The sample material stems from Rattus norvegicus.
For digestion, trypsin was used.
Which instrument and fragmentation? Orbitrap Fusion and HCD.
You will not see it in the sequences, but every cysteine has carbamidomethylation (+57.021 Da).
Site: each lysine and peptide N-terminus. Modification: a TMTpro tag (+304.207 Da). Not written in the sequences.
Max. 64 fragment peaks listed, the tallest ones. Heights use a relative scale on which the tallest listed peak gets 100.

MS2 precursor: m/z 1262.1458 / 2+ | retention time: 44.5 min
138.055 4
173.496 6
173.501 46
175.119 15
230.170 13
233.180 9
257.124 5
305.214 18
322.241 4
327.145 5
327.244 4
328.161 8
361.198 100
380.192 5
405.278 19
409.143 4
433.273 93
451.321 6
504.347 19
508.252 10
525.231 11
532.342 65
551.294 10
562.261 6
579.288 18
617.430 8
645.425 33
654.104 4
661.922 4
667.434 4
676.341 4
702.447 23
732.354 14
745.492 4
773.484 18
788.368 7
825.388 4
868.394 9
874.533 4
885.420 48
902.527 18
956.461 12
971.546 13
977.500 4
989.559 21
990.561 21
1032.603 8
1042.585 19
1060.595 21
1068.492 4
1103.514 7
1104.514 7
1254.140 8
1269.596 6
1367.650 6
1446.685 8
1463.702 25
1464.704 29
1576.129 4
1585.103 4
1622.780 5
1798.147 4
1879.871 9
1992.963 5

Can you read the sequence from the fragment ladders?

Precursor at m/z 1262.1458 and 2+, hence neutral mass 2522.277 Da.

In the y series, reading runs from the C-terminus and begins at water plus a proton (19.018):
y1 175.119: +156.101 = R
y2 361.198: +186.079 = W
y ion 788.368: +427.170 = unidentified residues
y ion 885.420: +97.052 = P
y ion 956.461: +71.041 = A
y ion 1269.596: +313.135 = unidentified residues
y ion 1463.702: +194.106 = tentatively P + P
Interval from the last y ion to the full peptide (MH+): 1059.58 = unidentified residues

b ions read from the N-terminal end; the starting point is a proton (1.007):
b1 433.273: +432.266 = Q with the terminal +304.21
b2 532.342: +99.069 = V
b3 645.425: +113.083 = L/I
b4 702.447: +57.022 = G
b5 773.484: +71.037 = A
b6 902.527: +129.043 = E
b7 989.559: +87.032 = S
b8 1060.595: +71.036 = A

The steps fix QVLGAESA<gap 194.106><gap 313.135>AP<gap 427.170>WR, where a mass stands for residues that they leave open. Read L as L or I.

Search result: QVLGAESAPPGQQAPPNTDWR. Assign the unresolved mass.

PP accounts for the 194.106 gap (calc. 194.106).
GQQ accounts for the 313.135 gap (calc. 313.139).
PNTD accounts for the 427.170 gap (calc. 427.170).
Total: 2522.284 Da calculated, 2522.277 Da from the precursor.

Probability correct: 99%
Annotation: y2 = 361.198, b1 = 433.273, b2 = 532.342, y7 = 885.420, b3 = 645.425, y13 isotope = 1464.704, y13 = 1463.702, b4 = 702.447, b7 isotope = 990.561, b7 = 989.559, b8 = 1060.595, b8-H2O = 1042.585, a1 = 405.278, a2 = 504.347, int(PPGQQA) = 579.288, b6 = 902.527, b5 = 773.484, cleaved tag = 305.214, y1 = 175.119, y13^2+ = 732.354, b7-H2O = 971.546, y8 = 956.461, int(PPNTD) = 525.231, int(PPGQQ) = 508.252, y7-NH3 = 868.394, a3 = 617.430, int(QQA) = 328.161, a8 = 1032.603, y13-NH3 = 1446.685, y6 = 788.368, y11 = 1269.596, int(QQ) = 257.124, int(PPGQ) = 380.192, a6 = 874.533, a5 = 745.492